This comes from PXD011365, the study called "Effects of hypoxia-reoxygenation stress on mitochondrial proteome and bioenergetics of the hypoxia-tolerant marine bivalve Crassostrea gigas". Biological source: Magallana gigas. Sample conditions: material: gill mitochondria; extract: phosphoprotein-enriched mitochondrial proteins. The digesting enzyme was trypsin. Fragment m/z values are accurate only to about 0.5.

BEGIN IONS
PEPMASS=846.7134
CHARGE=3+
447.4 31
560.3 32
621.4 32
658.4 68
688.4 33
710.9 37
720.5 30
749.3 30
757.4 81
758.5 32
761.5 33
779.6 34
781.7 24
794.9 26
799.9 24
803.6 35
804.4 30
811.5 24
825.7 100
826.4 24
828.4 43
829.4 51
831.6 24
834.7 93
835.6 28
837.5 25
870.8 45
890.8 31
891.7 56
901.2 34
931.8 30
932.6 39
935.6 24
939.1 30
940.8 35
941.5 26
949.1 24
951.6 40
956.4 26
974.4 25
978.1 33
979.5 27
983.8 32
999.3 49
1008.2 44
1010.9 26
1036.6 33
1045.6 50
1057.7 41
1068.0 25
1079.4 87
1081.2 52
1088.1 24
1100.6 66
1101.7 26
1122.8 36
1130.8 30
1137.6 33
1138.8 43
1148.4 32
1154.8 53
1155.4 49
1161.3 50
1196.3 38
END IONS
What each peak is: 658.4 -> y5, 757.4 -> y6 +V, 1100.6 -> y9 +TEI, 794.9 -> y13^2, 621.4 -> b5, 749.3 -> b6 +Q, 951.6 -> b8 +DS, 1137.6 -> b9 +W, 891.7 -> b15^2, 940.8 -> b16^2 +V, 1079.4 -> b18^2 +NY, 1161.3 -> b19^2 +Y, 758.5 -> y6 13C, 1101.7 -> y9 13C
Top hit: NYDDIQDSWDSVTEIVNYYAK
Chance of being right: 0.99
Mods: none
Formula: C113H160N26O41
Theoretical neutral mass: 2537.1234 Da
Matched intensity: 27%
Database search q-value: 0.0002
Neutral mass: 2537.118 Da